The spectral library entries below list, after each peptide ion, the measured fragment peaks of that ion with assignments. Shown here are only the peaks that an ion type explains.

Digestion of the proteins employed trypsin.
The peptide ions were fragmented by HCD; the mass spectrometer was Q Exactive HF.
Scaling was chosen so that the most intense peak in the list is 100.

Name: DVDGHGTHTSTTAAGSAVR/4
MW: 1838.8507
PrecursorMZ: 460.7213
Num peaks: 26
110.072 10 Imm-H
145.061 6 internal GS
158.092 12 y1-NH3
175.119 43 y1
187.107 65 a2
215.103 8 b2
236.137 7 y5-H2O(2+)
257.161 8 y2-NH3
271.656 11 y6-H2O(2+)
274.187 27 y2
345.224 46 y3
432.256 28 y4
471.268 17 y5-H2O
489.277 100 y5
495.205 12 b10-H2O(2+)
504.213 9 b10(2+)
524.208 6 b5
542.304 12 y6-H2O
545.731 23 b11-H2O(2+)
554.735 11 b11(2+)
560.313 31 y6
596.254 39 b12-H2O(2+)
605.255 8 b12(2+)
631.774 19 b13-H2O(2+)
640.781 6 b13(2+)
819.341 8 b8
Posterior probability: 0.99